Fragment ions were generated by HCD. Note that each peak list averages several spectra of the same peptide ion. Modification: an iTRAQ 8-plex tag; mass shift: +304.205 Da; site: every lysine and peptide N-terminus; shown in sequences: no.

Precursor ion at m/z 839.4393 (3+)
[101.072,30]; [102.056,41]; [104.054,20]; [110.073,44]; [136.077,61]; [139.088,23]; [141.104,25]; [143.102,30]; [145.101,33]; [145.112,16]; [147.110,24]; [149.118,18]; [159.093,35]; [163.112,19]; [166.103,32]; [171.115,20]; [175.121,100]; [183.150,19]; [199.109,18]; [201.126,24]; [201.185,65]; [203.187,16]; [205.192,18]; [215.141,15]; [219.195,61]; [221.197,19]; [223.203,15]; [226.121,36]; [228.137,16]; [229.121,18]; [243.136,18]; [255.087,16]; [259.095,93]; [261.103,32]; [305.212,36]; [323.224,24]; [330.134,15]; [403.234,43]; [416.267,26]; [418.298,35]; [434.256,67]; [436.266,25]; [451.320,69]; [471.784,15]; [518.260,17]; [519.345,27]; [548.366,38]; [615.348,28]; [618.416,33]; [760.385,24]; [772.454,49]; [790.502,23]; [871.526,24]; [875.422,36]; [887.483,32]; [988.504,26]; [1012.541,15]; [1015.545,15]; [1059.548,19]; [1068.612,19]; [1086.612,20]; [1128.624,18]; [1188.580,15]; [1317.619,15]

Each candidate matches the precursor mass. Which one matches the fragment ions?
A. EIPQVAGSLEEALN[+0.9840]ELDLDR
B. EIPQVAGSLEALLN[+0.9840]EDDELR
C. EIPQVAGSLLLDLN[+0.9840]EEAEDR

Candidate A: EIPQVAGSLEEALN[+0.9840]ELDLDR. Ion types: b and y; matched: 13 for A, 7 for B and 6 for C.

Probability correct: 99%
Fragment annotation:
immonium Q	101.072
immonium E	102.056
y1	175.121
internal-VAG	228.137
cleaved tag	305.212
internal-EEA	330.134
y3	403.234
b1	434.256
y4	518.260
a2	519.345
y6	760.385
b4	772.454
b5	871.526
y7	875.422
y8	988.504
y9	1059.548
b8-18	1068.612
b8	1086.612
y10	1188.580
y11	1317.619